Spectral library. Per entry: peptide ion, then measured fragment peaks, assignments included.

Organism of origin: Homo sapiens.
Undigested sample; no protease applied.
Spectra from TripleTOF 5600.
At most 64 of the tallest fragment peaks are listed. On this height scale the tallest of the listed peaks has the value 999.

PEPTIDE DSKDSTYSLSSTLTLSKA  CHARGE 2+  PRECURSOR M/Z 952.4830
129.099  635
129.104  733
136.078  180 [imm(Y)]
138.052  251
201.120  267 [y2-NH3]
216.131  382
216.135  379
218.146  217
218.151  271 [y2]
298.170  215
305.176  181 [y3]
305.190  327
305.197  256
313.144  333 [b3-H2O]
371.187  181
371.193  225
428.175  399 [b4-H2O]
431.279  229
446.180  319
446.192  403 [b4]
468.201  199
519.295  209
519.311  281 [y5]
519.319  441
634.267  204 [b6]
672.362  180
769.332  399
779.319  346 [b7-H2O]
779.346  242
851.449  226 [y16^2]
907.485  231
907.499  416
907.512  276 [y9]
907.526  276
907.535  321
934.472  265
943.477  383 [p-H2O^2]
1065.413  340
1065.453  239
1084.465  192 [b10]
1107.607  296
1107.617  242
1107.628  296 [y11]
1107.640  398
1107.651  592
1107.666  344
1184.549  182
1195.511  354
1251.575  193
1270.675  256
1270.692  572 [y12]
1270.710  368
1272.588  261 [b12]
1341.688  191
1371.717  322 [y13]
1385.670  217 [b13]
1436.668  201
1458.784  222 [y14]
1533.680  212
1667.764  228
1701.870  232 [y16]
1884.968  488
1903.047  999
1903.086  462
Estimated probability: 99%

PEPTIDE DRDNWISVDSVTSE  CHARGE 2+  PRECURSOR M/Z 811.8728
201.117  206
217.085  177 [y2-H2O]
235.101  419 [y2]
284.134  285
302.138  212 [int(SVD)]
317.190  153
322.169  147
341.184  215
359.134  148
371.159  193
391.194  282
435.212  254 [y4]
456.240  208
470.245  257
479.305  161
483.275  226
484.224  193
487.225  194
488.242  258
501.212  165 [b4]
523.254  196
539.305  164
549.231  164
550.234  173
584.267  175
599.345  234
612.315  168
642.272  203
659.274  170
659.361  439
676.315  273
687.290  446 [b5]
712.355  206
772.374  527 [a6]
793.513  247
800.379  999 [b6]
802.385  153
808.433  167
859.402  320
869.399  397 [b7-H2O]
887.409  327 [b7]
906.428  242
936.443  184 [y9]
947.450  242
955.480  148
957.490  248
958.457  169
960.380  148
986.483  336 [b8]
992.540  150
1083.543  153
1101.517  816 [b9]
1160.542  156 [a10]
1170.532  670 [b10-H2O]
1188.547  712 [b10]
1259.593  765
1287.593  524 [b11]
1360.675  246 [a12]
1370.661  165 [b12-H2O]
1388.648  455 [b12]
1621.709  175
1621.941  525
2134.986  196
2147.086  147
Estimated probability: 99%

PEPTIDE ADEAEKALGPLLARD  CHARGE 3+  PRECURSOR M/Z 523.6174
129.101  718
187.067  290 [b2]
240.136  201
245.082  178
361.184  482 [y3]
361.200  218
365.289  219
474.251  197
474.265  999 [y4]
474.275  549
474.286  427
570.320  254 [y5-NH3]
587.340  240
587.349  278 [y5]
587.357  413
587.366  336
588.389  142
626.399  196
642.342  188
684.386  247
684.394  638 [y6]
684.423  613
684.434  352
692.390  215
692.417  215
741.407  291
741.417  148 [y7]
741.434  770
741.447  378
741.455  220
741.462  144
828.416  216 [b8]
828.453  149
854.500  154 [y8]
854.529  300
854.544  198
885.411  204
885.423  156 [b9]
885.440  260
885.448  156
925.525  350
925.541  154
925.550  508 [y9]
925.564  273
925.579  154
930.583  154
1046.574  259
1046.609  426
1053.669  161 [y10]
1119.652  143
1182.671  195 [y11]
1182.705  341
1253.748  787 [y12]
1253.755  306
1364.785  185 [y13-H2O]
1366.800  190
1382.748  690 [y13]
1382.795  403
1497.811  268 [y14]
1507.760  140
1568.783  296
1568.842  889
1568.873  289
1879.061  206
Estimated probability: 99%